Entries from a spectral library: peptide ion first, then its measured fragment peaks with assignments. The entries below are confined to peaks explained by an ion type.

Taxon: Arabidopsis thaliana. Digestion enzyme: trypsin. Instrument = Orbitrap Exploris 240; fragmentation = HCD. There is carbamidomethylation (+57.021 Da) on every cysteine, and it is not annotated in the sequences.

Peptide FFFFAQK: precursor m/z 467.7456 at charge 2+
- 120.081 = 100 imm(F)
- 129.103 = 12 y1-H2O+
- 130.087 = 4 y1-NH3+
- 147.113 = 6 y1+
- 257.161 = 2 y2-H2O+
- 258.147 = 5 y2-NH3+
- 267.150 = 24 a2+
- 275.172 = 2 y2+
- 295.145 = 9 b2+
- 346.207 = 7 y3+
- 366.180 = 2 FFA internal
- 493.278 = 4 y4+
- 640.349 = 11 y5+
- 787.419 = 4 y6+
Reliability: 0.99

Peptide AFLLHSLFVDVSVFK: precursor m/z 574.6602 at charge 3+
- 110.071 = 15 imm(H)
- 120.081 = 100 imm(F)
- 129.103 = 17 y1-H2O+
- 130.086 = 6 y1-NH3+
- 147.114 = 13 y1+
- 191.118 = 19 a2+
- 219.113 = 4 b2+
- 294.183 = 8 y2+
- 579.350 = 5 y5+
- 630.346 = 5 y11-H2O++
- 639.353 = 4 y11++
- 669.380 = 4 b6+
- 694.382 = 11 y6+
- 764.444 = 5 b7-H2O+
- 929.539 = 6 b8+
Reliability: 0.99